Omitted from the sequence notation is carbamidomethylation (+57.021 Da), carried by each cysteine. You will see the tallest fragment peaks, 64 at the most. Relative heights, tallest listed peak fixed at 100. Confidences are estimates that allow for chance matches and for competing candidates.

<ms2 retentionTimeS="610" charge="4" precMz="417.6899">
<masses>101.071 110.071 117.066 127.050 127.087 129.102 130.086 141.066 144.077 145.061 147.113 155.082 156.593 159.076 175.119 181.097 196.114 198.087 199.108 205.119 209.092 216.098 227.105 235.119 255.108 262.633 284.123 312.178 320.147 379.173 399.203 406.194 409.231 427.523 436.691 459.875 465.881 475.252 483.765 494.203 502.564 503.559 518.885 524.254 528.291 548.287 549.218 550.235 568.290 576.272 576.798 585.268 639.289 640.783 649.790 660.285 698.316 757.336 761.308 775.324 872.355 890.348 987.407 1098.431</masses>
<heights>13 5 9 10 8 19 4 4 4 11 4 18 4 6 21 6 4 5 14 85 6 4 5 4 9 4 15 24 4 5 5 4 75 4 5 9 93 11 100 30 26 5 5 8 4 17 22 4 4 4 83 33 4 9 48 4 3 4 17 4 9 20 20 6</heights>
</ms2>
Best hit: GSQPETRTGDDDPHR (very high)
Modifications: none
Chemical formula: C65H102N24O28
Annotation:
- Q immonium, 101.071
- H immonium, 110.071
- a2, 117.066
- b2-H2O, 127.050
- internal-TG-H2O, 141.066
- b2, 145.061
- y2++, 156.593
- internal-TG, 159.076
- y1, 175.119
- internal-SQ-H2O, 198.087
- internal-PE-CO, 199.108
- y3++, 205.119
- internal-PE-H2O, 209.092
- internal-SQ, 216.098
- internal-PE, 227.105
- internal-PH, 235.119
- b3-H2O, 255.108
- y4++, 262.633
- y2, 312.178
- y5++, 320.147
- y3, 409.231
- y12+++, 465.881
- y4, 524.254
- y10++, 585.268
- y5, 639.289
- y11-H2O++, 640.783
- y11++, 649.790
- y12++, 698.316

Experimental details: The sample: run type: standard. Note that fragmentation was by HCD. The sample consists of synthetic peptides.